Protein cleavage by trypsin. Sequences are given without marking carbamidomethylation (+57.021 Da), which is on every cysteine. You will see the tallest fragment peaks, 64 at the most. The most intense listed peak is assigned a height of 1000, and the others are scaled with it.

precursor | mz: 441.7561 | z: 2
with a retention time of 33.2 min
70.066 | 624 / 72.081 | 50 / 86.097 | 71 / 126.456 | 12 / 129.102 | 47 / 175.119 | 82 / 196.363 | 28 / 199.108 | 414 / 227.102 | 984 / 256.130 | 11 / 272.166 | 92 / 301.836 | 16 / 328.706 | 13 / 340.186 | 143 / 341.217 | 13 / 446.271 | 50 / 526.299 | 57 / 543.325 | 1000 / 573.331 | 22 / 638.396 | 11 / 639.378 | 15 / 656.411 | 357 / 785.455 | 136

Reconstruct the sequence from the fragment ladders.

Precursor m/z = 441.7561, charge = 2+, neutral mass = 881.498 Da.

y series | from C-terminus | start H2O + H+ (19.018):
y1 175.119: +156.101 = R
y? 446.271: +271.152 = an unread stretch
y? 543.325: +97.054 = P
y? 656.411: +113.086 = L/I
y? 785.455: +129.044 = E
MH+ - last y ion: 97.05 = P

b ladder as read from the N-terminus, with a proton (1.007) as the base:
b2 227.102: +226.095 = maybe E + P; order not shown
b3 340.186: +113.084 = L/I

Putting the steps together: PELP{271.152}R. This is not a full sequence. L = Leu or Ile.

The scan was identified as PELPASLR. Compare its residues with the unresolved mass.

Gap 271.152 -> ASL (271.153)
The whole peptide comes to 881.497 Da, against 881.498 measured.

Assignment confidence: very high, 99%
Fragment annotation:
| m/z | ion |
|---|---|
| 175.119 | y1 |
| 446.271 | y4 |
| 543.325 | y5 |
| 272.166 | y5^2 |
| 656.411 | y6 |
| 328.706 | y6^2 |
| 785.455 | y7 |
| 227.102 | b2 |
| 340.186 | b3 |
| 526.299 | y5-NH3 |
| 638.396 | y6-H2O |
| 639.378 | y6-NH3 |
| 199.108 | a2 |
| 256.130 | PAS internal |
| 70.066 | immonium P |
| 86.097 | immonium L/I |